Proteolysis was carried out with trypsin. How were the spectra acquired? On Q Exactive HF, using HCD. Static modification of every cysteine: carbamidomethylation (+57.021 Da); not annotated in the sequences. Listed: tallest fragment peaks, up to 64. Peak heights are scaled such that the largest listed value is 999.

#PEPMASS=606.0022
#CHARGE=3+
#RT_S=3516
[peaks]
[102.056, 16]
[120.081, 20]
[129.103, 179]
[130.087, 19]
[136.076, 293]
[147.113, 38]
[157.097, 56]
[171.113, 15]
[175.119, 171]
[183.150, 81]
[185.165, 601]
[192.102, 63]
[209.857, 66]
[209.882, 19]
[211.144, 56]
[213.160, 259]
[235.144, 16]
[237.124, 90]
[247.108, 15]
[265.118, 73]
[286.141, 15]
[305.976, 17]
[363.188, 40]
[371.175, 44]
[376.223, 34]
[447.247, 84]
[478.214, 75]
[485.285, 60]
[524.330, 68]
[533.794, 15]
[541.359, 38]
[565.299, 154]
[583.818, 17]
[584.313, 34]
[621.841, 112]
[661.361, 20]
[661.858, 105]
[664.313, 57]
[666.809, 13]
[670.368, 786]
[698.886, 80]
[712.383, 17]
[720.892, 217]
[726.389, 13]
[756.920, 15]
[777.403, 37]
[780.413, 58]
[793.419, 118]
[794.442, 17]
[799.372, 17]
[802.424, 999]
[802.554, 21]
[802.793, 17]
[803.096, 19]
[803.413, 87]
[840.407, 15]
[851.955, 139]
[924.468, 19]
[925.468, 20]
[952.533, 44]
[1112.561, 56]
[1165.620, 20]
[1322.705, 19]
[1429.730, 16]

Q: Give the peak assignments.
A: {"175.119": "y1 +R", "541.359": "y4 +PIR", "485.285": "y9++", "565.299": "y10++ +C", "621.841": "y11++ +L", "670.368": "y12++ +P", "720.892": "y13++ +T", "802.424": "y14++ +Y", "851.955": "y15++ +V", "213.160": "b2 +IV", "376.223": "b3 +Y", "524.330": "y4-NH3", "952.533": "y9-NH3", "1112.561": "y10-NH3", "1322.705": "y12-NH3", "661.361": "y12-H2O++", "661.858": "y12-NH3++", "712.383": "y13-NH3++", "793.419": "y14-H2O++", "185.165": "a2", "183.150": "int PL-CO", "211.144": "int PL", "237.124": "int YT-CO", "247.108": "int YT-H2O", "265.118": "int YT", "371.175": "int PLC", "136.076": "Y immonium"}

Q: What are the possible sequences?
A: IVYTPLCGTGNVPIRR
Certainty: 99%
Not ruled out: nothing close